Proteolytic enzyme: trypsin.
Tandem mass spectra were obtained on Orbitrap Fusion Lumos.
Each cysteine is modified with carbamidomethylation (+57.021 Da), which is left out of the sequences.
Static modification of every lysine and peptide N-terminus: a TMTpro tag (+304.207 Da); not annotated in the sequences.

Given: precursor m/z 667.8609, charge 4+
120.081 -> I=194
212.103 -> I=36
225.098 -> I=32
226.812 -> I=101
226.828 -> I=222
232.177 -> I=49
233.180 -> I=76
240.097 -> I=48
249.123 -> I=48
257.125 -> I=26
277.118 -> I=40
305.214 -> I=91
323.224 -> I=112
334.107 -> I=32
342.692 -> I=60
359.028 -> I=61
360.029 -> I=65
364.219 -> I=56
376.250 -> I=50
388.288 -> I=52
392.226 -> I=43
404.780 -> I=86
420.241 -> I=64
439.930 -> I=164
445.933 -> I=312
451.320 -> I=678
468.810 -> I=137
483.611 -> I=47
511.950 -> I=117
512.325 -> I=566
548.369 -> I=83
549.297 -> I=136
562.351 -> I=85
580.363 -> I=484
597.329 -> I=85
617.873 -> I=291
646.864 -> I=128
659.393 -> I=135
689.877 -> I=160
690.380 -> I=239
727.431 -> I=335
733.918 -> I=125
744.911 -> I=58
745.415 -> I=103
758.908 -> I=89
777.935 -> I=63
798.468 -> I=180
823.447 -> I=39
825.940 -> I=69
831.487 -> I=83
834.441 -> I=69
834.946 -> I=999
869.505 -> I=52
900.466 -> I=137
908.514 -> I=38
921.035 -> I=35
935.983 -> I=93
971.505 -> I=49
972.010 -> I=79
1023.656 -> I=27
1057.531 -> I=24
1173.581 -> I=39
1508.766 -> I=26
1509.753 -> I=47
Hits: {"AKQSPNTMSDMAAFEK": "very high, 99%"}
Calculated mass: 2667.4182 Da; Precursor error: -1.4 ppm; Share of listed intensity explained: 61%; Backbone bonds with an ion: 12 of 15; Order not fixed by the main ion series: P5-N6, T7-M8, S9-D10
Annotation: immonium F 120.081; internal-PN 212.103; internal-FE-CO 249.123; internal-FE 277.118; tag ion 305.214; internal-MSD 334.107; y3^2+ 364.219; b1 376.250; b2^2+ 404.780; y1 451.320; b3^2+ 468.810; b4^2+ 512.325; y2-H2O 562.351; y2 580.363; b6^2+ 617.873; b7-H2O^2+ 659.393; y3 727.431; b8^2+ 733.918; y4 798.468; b10-H2O^2+ 825.940; b10^2+ 834.946; y5 869.505; b11^2+ 900.466; b12^2+ 935.983; b13^2+ 971.505; b13^2+ iso1 972.010